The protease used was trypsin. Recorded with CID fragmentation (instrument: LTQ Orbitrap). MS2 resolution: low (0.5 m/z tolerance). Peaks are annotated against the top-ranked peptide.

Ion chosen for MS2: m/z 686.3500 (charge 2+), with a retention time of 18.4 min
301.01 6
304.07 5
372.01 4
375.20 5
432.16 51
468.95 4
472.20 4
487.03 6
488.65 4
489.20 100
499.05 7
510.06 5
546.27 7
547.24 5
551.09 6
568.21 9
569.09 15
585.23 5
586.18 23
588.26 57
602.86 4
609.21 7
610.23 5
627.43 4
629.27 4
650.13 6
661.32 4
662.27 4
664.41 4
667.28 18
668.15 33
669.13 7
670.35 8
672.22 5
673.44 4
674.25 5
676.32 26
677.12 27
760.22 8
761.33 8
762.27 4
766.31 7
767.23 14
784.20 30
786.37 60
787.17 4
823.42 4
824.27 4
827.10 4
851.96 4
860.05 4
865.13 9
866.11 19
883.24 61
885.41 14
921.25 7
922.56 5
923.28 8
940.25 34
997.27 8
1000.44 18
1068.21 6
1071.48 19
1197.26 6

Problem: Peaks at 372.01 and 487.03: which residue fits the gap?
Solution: The gap is 115.02, which matches aspartate (D), residue mass 115.03.

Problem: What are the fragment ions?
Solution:
304.07,y2 +ER
375.20,y3 +A
432.16,y4 +G
489.20,y5 +G
588.26,y6 +V
786.37,y8 +VV
885.41,y9 +V
1000.44,y10 +D
1071.48,y11 +A
629.27,y13++ +GE
301.01,b3 +NGE
372.01,b4 +A
487.03,b5 +D
586.18,b6 +V
784.20,b8 +VV
883.24,b9 +V
940.25,b10 +G
997.27,b11 +G
472.20,y5-NH3
670.35,y7-NH3
568.21,b6-H2O
569.09,b6-NH3
667.28,b7-H2O
668.15,b7-NH3
766.31,b8-H2O
767.23,b8-NH3
923.28,b10-NH3
677.12,precursor-H2O++
669.13,b7-NH3 iso1

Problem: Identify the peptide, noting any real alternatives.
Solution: NGEADVVVVGGAER (confidence 99%)

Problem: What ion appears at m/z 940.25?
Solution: That peak, m/z 940.25, is b10: the first 10 residues (NGEADVVVVG), charge 1+.

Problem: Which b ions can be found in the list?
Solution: b3, b4, b5, b6, b8, b9, b10 and b11.

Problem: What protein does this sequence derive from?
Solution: 3-ketoacyl-CoA thiolase (acaB1, Q9HRI8, Halobacterium salinarum), residues 100 to 113.

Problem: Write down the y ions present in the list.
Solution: y2, y3, y4, y5, y6, y8, y9, y10, y11 and y13.